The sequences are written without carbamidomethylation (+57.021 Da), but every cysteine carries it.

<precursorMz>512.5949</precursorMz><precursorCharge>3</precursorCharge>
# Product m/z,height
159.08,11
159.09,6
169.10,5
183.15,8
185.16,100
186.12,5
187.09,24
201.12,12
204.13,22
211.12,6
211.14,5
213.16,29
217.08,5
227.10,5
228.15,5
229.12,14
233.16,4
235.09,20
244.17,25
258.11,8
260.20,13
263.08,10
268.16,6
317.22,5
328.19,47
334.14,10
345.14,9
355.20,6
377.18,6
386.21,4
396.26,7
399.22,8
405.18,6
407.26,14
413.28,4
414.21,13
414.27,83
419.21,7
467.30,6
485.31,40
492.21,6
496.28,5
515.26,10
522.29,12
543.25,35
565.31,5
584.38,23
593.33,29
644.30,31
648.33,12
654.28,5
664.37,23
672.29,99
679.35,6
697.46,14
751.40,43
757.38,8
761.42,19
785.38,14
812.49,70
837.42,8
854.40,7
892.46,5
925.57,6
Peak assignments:
m/z 672.29: b6+
m/z 751.40: y7+
m/z 543.25: b5+
m/z 644.30: a6+
m/z 593.33: y5+
m/z 664.37: y6+
m/z 204.13: y3++
m/z 785.38: b7+
m/z 407.26: y3+
m/z 260.20: y2+
m/z 414.21: b4+
m/z 522.29: y4+
m/z 334.14: ADF internal
m/z 515.26: a5+
m/z 345.14: SAAD internal
m/z 258.11: AAD internal
m/z 757.38: a7+
m/z 854.40: b8-H2O+
m/z 211.12: b2-NH3+
m/z 405.18: AADF internal
m/z 228.15: b2+
m/z 654.28: b6-H2O+
m/z 386.21: a4+
Likeliest peptide: ARGEEELSAADFLK (99%)
Mods: none
Precursor mass error: +0.1 ppm
Matched intensity: 38%
Backbone bonds with an ion: 10 of 13
Observed mass: 1534.763 Da
Probably co-isolated: VIDLVAPIGK (2+, m/z 512.82): b2+ 213.16, y3+ 317.22, b3+ 328.19, y4+ 414.27, y5+ 485.31, y6+ 584.38, y7+ 697.46, y8+ 812.49, y9+ 925.57

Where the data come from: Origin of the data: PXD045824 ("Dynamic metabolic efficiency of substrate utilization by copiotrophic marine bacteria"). Species in the dataset: Alteromonas macleodii and Ruegeria pomeroyi DSS-3. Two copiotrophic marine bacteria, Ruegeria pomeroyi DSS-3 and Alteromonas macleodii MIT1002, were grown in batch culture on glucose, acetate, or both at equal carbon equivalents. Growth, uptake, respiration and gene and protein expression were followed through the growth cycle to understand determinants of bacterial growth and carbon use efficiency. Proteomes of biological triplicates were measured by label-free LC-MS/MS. The sample: strain: DSS-3; material: cells; medium: acetate. Digested with trypsin. What were the spectra measured on? Orbitrap Fusion.